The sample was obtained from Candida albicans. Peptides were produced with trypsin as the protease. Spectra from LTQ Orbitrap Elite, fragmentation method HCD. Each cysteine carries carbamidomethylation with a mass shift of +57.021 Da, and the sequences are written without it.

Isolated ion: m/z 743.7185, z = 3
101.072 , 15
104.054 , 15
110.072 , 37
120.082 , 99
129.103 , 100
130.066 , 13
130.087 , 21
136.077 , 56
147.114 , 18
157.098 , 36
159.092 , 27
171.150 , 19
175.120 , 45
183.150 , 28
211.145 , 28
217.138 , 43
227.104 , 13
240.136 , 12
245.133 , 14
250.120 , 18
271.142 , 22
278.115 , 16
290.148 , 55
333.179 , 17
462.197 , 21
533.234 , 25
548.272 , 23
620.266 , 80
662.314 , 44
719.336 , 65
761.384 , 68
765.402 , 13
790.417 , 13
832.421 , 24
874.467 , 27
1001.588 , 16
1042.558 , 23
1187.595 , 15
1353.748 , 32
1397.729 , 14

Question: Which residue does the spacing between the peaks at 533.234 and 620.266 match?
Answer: The step is 87.032; serine (S) has residue mass 87.032 and matches it.

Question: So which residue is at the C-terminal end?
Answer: Arginine [R].

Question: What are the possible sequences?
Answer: GVNYASFHPTLPLIVSAGDDR (0.99)

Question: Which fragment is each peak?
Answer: 110.072 is Imm-H, 120.082 is Imm-F, 129.103 is a2, 136.077 is Imm-Y, 157.098 is b2, 175.120 is y1, 183.150 is internal LP-CO, 211.145 is internal LP, 250.120 is internal NY-CO, 271.142 is b3, 278.115 is internal NY, 290.148 is y2, 462.197 is y4, 533.234 is y5, 620.266 is y6, 719.336 is y7, 832.421 is y8, 1042.558 is y10, 1187.595 is b11, 1353.748 is y13, 1397.729 is b13

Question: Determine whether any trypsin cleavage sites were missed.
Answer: None.

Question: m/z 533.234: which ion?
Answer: The ion observed at m/z 533.234 is y5. It represents the last 5 residues (AGDDR), charge 1+.